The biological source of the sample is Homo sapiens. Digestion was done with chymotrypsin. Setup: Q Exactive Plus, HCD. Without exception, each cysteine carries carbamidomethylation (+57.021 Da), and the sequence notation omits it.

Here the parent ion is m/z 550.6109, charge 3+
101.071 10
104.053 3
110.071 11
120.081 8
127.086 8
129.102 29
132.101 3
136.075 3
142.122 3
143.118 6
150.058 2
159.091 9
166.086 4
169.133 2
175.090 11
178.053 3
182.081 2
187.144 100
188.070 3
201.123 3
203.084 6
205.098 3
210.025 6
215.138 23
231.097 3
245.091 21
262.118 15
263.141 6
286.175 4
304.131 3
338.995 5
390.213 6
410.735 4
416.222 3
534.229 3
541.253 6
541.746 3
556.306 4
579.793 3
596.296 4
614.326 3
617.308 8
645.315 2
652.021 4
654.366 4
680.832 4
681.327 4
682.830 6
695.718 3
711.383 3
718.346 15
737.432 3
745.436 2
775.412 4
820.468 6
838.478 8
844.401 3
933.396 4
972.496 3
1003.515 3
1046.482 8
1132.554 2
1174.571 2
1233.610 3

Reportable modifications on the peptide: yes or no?
None to report.

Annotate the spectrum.
y2 +WG 262.12, y3 +K 390.21, y6 +KNI 745.44, y8 +EE 1003.52, y9 +E 1132.55, y10 +T 1233.61, y10++ 617.31, y11++ +M 682.83, y12++ +A 718.35, b2 +TL 215.14, b3 +A 286.18, a2 187.14, AM-CO internal 175.09, AM internal 203.08, TE internal 231.10, AMT internal 304.13, M immonium 104.05, W immonium 159.09

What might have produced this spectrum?
TLAMTEEEKNIKWG
Conf.: 99%

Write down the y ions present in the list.
y2, y3, y6, y8, y9, y10, y11 and y12.

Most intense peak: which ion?
Assignment for m/z 187.144: a2, i.e. the first 2 residues (TL), charge 1+, minus CO.

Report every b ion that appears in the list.
b2 and b3.

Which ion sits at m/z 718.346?
mz=718.346; ion=y12++; description=the last 12 residues (AMTEEEKNIKWG), charge 2+